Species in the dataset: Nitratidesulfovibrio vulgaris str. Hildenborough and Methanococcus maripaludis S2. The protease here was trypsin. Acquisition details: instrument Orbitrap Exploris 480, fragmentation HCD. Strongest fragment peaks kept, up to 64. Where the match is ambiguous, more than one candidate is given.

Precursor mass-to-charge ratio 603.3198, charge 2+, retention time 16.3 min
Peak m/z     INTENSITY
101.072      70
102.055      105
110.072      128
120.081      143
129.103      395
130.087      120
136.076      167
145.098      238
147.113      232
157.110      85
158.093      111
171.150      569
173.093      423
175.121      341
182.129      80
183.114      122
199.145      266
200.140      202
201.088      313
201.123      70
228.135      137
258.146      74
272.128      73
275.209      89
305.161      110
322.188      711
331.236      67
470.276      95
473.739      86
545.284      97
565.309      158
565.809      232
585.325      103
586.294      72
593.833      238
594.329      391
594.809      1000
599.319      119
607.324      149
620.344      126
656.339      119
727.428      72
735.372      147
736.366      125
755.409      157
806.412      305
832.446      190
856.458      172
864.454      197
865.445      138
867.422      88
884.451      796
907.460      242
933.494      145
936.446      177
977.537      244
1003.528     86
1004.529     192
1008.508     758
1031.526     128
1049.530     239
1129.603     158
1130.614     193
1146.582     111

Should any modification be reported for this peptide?
Negative.

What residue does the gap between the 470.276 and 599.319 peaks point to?
The spacing comes out at 129.043. That corresponds to glutamate (E), residue mass 129.043.

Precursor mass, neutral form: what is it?
The value is 1204.625 Da, the product of (m/z − 1.00728) and 2.

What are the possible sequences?
RIAEEGVEFR - very high, 99%

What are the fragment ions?
594.809 (prec-NH3++), 884.451 (b8), 322.188 (y2), 175.121 (y1), 1049.530 (y9), 936.446 (y8), 856.458 (a8), 755.409 (b7), 607.324 (y5), 120.081 (immonium F), 1031.526 (b9), 736.366 (y6), 599.319 (b5), 656.339 (b6), 158.093 (y1-NH3), 305.161 (y2-NH3), 102.055 (immonium E), 470.276 (b4), 867.422 (b8-NH3), 1003.528 (a9), 157.110 (y1-H2O)
Likely co-fragmented peptide: AEATGDESIAIK [z=2] - 147.113 (y1), 201.088 (b2), 272.128 (b3), 331.236 (y3), 832.446 (y8), 933.494 (y9), 1004.529 (y10)